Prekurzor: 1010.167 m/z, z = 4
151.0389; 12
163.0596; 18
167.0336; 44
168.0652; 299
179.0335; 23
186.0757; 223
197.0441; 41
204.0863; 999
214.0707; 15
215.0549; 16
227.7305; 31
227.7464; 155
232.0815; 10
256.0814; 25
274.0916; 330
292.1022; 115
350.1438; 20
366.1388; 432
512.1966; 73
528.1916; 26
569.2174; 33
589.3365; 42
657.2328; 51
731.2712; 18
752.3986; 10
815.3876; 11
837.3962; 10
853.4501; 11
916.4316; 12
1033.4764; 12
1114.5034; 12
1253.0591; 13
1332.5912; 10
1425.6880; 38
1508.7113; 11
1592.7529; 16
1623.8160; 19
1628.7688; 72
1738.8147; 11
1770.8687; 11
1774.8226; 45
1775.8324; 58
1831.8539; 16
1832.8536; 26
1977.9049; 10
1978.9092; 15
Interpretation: NESLETYPLTMK plus an N-glycan near 2612 Da; its composition is open
How sure: high, 90%
Annotation:
y5 589.34
y6 752.40
y7 853.45
oxonium HexNAc-2H2O 168.07
oxonium HexNAc-H2O 186.08
oxonium HexNAc 204.09
oxonium NeuAc-H2O 274.09
oxonium NeuAc 292.10
oxonium HexHexNAc 366.14
oxonium HexHexNAcFuc 512.20
oxonium Hex2HexNAc 528.19
oxonium HexHexNAcNeuAc 657.23
Y2^2 916.43
Y0 1425.69
Y1 1628.77
Y1+Fuc 1774.82
Y2 1831.85
Y2+Fuc 1977.90
Y1+Fuc+i 1775.83
Y2+i 1832.85
Y2+Fuc+i 1978.91

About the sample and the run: Proteins were cut into peptides with trypsin. Fragmentation used: HCD.